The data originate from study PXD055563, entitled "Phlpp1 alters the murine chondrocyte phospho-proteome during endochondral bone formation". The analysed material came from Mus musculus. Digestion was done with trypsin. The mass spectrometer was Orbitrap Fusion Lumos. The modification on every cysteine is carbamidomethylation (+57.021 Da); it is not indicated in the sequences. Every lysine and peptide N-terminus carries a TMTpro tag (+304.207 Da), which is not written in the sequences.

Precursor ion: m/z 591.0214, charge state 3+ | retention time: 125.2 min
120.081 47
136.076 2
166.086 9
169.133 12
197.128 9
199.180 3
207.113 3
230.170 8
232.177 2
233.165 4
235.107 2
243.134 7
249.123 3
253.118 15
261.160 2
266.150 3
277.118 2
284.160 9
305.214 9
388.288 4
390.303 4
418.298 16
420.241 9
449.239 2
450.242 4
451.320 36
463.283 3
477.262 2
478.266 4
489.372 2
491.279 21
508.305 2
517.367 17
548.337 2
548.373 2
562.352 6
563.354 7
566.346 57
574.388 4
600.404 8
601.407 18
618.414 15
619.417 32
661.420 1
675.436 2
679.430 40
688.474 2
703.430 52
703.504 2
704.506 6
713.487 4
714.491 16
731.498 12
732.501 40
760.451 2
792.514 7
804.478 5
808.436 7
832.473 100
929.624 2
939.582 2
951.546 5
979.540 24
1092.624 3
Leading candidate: DAVIEFLLDK, probability 99%
Modifications: only the fixed ones
Theoretical neutral mass: 1770.0424 Da
Matched intensity: 59%
Backbone bonds with an ion: 8 of 9
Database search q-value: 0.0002
Protein match: Replication termination factor 2 (Rtf2, Q99K95)
Residues: 60-69
Neutral mass: 1770.042 Da
Order not fixed by the main ion series: V3-I4
Explained peaks: {"y1": 451.320, "y2": 566.346, "y3": 679.430, "y4": 792.514, "y5": 939.582, "b1": 420.241, "b2": 491.279, "b4": 703.430, "b5": 832.473, "b6": 979.540, "b7": 1092.624, "y2-H2O": 548.337, "y3-H2O": 661.420, "a2": 463.283, "a3": 562.352, "a4": 675.436, "a5": 804.478, "a6": 951.546, "int(FL-CO)": 233.165, "int(IE)": 243.134, "int(EF-CO)": 249.123, "int(FL)": 261.160, "int(EF)": 277.118, "F immonium": 120.081, "intact tag": 305.214}